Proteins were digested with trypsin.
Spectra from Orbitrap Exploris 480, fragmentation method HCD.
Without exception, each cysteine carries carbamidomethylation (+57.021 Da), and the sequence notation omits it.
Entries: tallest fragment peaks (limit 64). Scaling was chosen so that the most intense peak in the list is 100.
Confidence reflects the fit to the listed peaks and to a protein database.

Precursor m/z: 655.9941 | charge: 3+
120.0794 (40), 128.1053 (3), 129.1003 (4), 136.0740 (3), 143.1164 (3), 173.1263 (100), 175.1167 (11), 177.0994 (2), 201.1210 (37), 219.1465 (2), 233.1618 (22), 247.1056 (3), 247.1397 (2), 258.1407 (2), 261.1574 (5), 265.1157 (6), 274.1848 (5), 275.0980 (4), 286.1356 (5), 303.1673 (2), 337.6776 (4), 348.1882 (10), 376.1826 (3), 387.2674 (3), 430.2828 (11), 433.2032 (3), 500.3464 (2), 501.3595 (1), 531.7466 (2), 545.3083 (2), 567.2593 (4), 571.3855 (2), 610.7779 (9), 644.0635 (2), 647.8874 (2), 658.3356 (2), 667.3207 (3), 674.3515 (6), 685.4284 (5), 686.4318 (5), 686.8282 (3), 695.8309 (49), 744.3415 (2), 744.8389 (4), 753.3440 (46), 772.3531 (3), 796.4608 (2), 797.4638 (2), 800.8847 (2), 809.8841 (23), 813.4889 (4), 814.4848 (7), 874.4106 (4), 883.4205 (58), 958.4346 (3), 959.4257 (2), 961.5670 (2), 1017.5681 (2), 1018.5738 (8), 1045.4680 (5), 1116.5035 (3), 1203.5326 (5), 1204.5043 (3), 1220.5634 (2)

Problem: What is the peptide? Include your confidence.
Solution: TVFIDGLSASWDEDRVR
Confidence: 0.99

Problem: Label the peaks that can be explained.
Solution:
ion	m/z
F immonium	120.0794
a2+	173.1263
y1+	175.1167
b2+	201.1210
internal VF-CO	219.1465
internal FI-CO	233.1618
internal VF	247.1397
internal GLS	258.1407
internal FI	261.1574
y2+	274.1848
internal IDG	286.1356
y5++	337.6776
b3+	348.1882
internal FID	376.1826
y3+	430.2828
internal FIDG	433.2032
y8++	531.7466
y4+	545.3083
y9++	567.2593
y10++	610.7779
y11++	667.3207
y5+	674.3515
y12-H2O++	686.8282
y12++	695.8309
y13-H2O++	744.3415
y13-NH3++	744.8389
y13++	753.3440
y6-NH3+	772.3531
y14-H2O++	800.8847
y14++	809.8841
y15-H2O++	874.4106
y15++	883.4205
y7-NH3+	958.4346
y8-NH3+	1045.4680
y9-NH3+	1116.5035
y10-NH3+	1203.5326
y10+	1220.5634

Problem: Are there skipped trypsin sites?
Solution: The missed-cleavage count is 1, with no cut after R15.

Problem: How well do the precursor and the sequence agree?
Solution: Compared with the calculated m/z (655.9937), the error amounts to +0.6 ppm.

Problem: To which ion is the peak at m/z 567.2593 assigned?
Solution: m/z 567.2593 is due to y9++, that is, the last 9 residues (ASWDEDRVR), charge 2+.

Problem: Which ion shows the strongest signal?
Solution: The peak at m/z 173.1263 is the ion a2+, which here means the first 2 residues (TV), charge 1+, minus CO.